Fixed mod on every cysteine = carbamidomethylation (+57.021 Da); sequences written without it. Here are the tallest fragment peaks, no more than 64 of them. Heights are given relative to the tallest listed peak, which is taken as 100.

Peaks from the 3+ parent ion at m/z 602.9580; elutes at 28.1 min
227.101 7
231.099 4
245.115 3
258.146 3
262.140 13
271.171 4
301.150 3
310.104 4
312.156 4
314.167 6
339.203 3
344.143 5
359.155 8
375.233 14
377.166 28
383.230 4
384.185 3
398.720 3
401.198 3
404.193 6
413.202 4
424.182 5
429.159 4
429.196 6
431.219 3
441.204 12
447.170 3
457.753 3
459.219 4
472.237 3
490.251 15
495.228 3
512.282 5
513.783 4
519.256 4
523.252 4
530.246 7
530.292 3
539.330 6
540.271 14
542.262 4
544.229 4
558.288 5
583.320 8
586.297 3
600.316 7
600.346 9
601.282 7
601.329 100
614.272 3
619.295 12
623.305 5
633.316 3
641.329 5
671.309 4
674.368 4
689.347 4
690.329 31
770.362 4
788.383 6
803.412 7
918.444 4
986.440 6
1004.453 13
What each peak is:
  231.099 internal TE
  245.115 y2-NH3
  258.146 b2
  262.140 y2
  301.150 y5-H2O^2
  344.143 internal IN(+0.98)D
  359.155 y3-H2O
  377.166 y3
  429.196 internal DIAE
  441.204 b4-H2O
  447.170 internal TETD
  459.219 b4
  472.237 y4-H2O
  490.251 y4
  530.292 a5
  540.271 b5-H2O
  558.288 b5
  601.282 y5-H2O
  619.295 y5
  641.329 b6-H2O
  690.329 y6
  770.362 b7-H2O
  788.383 b7
  803.412 y7
  918.444 y8
  986.440 b9-H2O
  1004.453 b9
Match: EKSNVTETDIAEIN(+0.98)DK
Reliability: 99%
PTMs: deamidation on N14
Theoretical neutral mass: 1805.8531 Da
Error: -0.5 ppm
Share of listed intensity explained: 46%
Backbone bonds with an ion: 11 of 15

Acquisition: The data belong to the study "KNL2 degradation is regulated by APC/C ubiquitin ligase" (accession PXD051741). Origin (species): Arabidopsis thaliana. Recorded for this sample: extract: IgG bead affinity purification, in-gel tryptic digest. The peptides come from proteins digested with trypsin. These spectra were measured on maXis.